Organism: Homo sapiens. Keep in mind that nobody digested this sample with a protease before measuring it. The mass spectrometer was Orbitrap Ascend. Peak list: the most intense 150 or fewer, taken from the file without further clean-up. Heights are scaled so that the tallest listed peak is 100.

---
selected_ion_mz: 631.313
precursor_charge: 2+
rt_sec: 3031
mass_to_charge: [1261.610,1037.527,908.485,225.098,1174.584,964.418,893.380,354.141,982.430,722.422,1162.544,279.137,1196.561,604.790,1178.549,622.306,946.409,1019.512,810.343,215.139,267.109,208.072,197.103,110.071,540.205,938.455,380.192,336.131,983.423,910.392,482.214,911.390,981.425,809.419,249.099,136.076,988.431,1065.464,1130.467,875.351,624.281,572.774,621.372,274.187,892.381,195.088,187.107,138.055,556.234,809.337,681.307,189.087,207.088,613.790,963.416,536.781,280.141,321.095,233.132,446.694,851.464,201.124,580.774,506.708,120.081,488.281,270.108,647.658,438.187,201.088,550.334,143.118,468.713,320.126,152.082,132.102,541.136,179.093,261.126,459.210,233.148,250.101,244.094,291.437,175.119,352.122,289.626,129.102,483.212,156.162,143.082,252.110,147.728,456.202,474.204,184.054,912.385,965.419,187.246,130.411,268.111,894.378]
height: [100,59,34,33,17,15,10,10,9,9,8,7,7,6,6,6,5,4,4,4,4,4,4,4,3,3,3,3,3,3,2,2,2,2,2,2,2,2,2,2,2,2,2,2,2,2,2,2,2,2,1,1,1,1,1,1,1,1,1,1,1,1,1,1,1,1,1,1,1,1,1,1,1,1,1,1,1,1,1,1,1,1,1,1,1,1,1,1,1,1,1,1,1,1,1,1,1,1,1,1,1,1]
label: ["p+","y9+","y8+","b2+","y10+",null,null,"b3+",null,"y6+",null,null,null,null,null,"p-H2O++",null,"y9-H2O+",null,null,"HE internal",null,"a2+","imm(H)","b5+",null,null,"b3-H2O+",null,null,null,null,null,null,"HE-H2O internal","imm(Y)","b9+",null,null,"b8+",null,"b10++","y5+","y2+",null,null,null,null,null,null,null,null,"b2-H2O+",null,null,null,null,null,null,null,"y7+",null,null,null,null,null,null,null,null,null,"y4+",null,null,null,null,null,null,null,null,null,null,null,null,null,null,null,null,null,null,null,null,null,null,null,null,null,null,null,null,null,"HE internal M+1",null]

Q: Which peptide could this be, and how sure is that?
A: SHEGETAYIRV
Match probability: 0.99